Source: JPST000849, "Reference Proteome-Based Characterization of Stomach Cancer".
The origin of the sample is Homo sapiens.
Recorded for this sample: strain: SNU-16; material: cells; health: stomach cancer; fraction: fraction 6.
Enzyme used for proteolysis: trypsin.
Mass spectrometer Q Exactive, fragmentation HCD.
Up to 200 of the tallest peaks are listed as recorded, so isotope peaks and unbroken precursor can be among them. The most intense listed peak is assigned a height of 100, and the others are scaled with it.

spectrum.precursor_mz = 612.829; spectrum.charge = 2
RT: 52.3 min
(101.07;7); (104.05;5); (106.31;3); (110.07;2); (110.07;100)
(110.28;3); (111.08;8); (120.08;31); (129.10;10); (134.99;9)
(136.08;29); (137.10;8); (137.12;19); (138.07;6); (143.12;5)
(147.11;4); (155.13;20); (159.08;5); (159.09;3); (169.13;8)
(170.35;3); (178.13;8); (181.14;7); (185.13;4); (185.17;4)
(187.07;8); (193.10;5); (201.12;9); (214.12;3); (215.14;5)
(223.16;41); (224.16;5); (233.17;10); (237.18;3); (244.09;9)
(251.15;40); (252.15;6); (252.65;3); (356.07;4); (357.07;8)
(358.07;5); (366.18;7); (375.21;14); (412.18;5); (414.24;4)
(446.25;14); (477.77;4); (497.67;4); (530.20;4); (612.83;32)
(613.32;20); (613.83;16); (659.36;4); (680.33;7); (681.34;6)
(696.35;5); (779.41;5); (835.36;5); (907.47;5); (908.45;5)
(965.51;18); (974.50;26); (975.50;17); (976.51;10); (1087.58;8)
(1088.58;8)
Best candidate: HLDLSNVAGYK[Label:13C(6)15N(2)]
Estimated confidence: secure
Chemical formula: C48[13C]6H85N13[15N]2O17
Matched intensity: 60%
Bonds covered: 9 of 10
Source protein: Protein kinase C and casein kinase substrate in neurons protein 2 (PACSIN2, Q9UNF0)
Residues: 254-264
Precursor neutral mass: 1223.643 Da
Order not shown by the fragments: L4-S5
What each peak is: 155.13 (y1), 375.21 (y3), 446.25 (y4), 659.36 (y6), 974.50 (y9), 1087.58 (y10), 251.15 (b2), 366.18 (b3), 680.33 (b6), 779.41 (b7), 907.47 (b9), 137.12 (y1-H2O), 223.16 (a2), 612.83 (precursor++), 201.12 (internal-LS), 214.12 (internal-NV), 414.24 (internal-LSNV), 110.07 (H immonium), 136.08 (Y immonium), 111.08 (H immonium iso1), 224.16 (a2 iso1), 252.15 (b2 iso1), 975.50 (y9 iso1), 976.51 (y9 iso2), 1088.58 (y10 iso1)